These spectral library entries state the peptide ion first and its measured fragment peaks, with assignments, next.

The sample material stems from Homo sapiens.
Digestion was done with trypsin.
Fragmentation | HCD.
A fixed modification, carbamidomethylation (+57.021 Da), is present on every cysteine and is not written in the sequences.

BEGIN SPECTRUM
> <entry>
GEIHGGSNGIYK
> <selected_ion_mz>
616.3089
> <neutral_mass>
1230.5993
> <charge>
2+
m/z	I(rel)	label
110.072	52	Imm-H
122.072	4
129.103	29	y1-H2O
130.087	18	y1-NH3
136.076	25	Imm-Y
141.066	4
147.113	23	y1
150.067	9
159.077	5	a2
166.062	8
187.072	12	b2
195.089	10	internal-HG
223.156	9	internal-IH-CO
234.125	7
247.145	4
251.151	21	internal-IH
275.140	3
279.110	7
292.167	13	y2-H2O
310.177	56	y2
392.195	6
409.221	19	a4
423.199	3
423.261	3	y3
437.216	24	b4
441.211	13
451.195	9
453.186	3
458.234	5
466.735	48	y9 2+
468.223	4
469.205	7
480.283	8	y4
486.229	4
494.239	7	b5
505.760	4
510.207	11
523.275	7	y10 2+
578.275	3
594.329	4	y5
595.296	8
604.279	3
605.281	5
606.271	4
614.259	3
623.292	20
632.272	3
681.360	4	y6
736.375	4
738.381	21	y7
777.391	4	y8-H2O
778.381	6	y8-NH3
786.351	8
791.349	4	b9-H2O
795.403	100	y8
809.357	23	b9
877.421	5
894.445	10	a10
904.431	4	b10-H2O
905.418	4	b10-NH3
914.451	4	y9-H2O
922.441	22	b10
932.463	23	y9
1085.512	6	b11
END SPECTRUM
Match confidence: 99%

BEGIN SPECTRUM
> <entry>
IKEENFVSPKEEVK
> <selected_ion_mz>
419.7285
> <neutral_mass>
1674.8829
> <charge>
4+
m/z	I(rel)	label
102.055	10	Imm-E
110.072	7
120.081	91	Imm-F
129.066	5
129.102	71	y1-H2O
130.086	24	y1-NH3
136.076	9
141.102	8
147.113	35	y1
149.023	9
155.118	13
157.097	7
159.092	6
159.113	8
175.119	9
183.113	16
185.091	5
187.108	7
200.139	96
216.113	5
219.149	11
226.155	9
228.135	27
240.135	5
246.181	31	y2
248.161	7
257.160	6
271.152	13
305.687	84
358.685	6
365.211	39	y6 2+
400.225	5
408.219	5
408.727	54	y7 2+
415.184	6
449.257	6	y8-H2O 2+
458.262	13	y8 2+
483.229	8
484.238	6	internal-PKEE
486.260	5	y4-H2O
497.285	9
500.271	7	b4
501.224	5
504.268	10	y4
513.315	18
515.932	15
521.607	14	y13 3+
522.276	12
531.794	10	y9 2+
533.299	8
547.326	6
571.273	11
583.308	8	internal-PKEEV
595.282	11
597.292	6	b5-NH3
610.367	100
614.315	6	b5
631.274	5
632.361	12	y5
648.295	7
670.344	9
729.415	23	y6
761.383	5	b6
816.446	18	y7
END SPECTRUM
Match confidence: 99%